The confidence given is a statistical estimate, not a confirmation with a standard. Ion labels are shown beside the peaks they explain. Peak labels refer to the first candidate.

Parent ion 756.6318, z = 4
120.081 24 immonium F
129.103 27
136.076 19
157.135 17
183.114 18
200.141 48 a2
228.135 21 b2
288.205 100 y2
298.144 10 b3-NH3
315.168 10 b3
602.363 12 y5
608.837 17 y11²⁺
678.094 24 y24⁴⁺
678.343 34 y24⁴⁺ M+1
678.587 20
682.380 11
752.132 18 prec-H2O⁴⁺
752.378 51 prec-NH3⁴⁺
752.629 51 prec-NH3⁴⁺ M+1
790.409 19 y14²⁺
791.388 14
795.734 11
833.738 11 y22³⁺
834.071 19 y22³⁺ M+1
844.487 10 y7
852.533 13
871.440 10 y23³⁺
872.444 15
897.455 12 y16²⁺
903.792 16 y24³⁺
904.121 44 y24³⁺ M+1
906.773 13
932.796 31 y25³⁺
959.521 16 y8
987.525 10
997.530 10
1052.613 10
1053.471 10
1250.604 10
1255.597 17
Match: QVSPLDDEFAKDVSEFGSLDELKADIR
Confidence: fairly confident, 90%
PTMs: none | Chemical formula: C132H207N33O48 | Calculated mass: 3022.4771 Da | Intensity explained: 71% | Bond coverage: 11 of 26 | Source protein: Trigger factor (tig, A0A8S0Y1G2) | Species: Acididesulfobacillus acetoxydans

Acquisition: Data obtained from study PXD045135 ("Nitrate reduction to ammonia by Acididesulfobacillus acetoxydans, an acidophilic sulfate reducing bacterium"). The specimen is from Acididesulfobacillus acetoxydans. The peptides come from proteins digested with trypsin. Which instrument and fragmentation? Orbitrap Exploris 480 and HCD.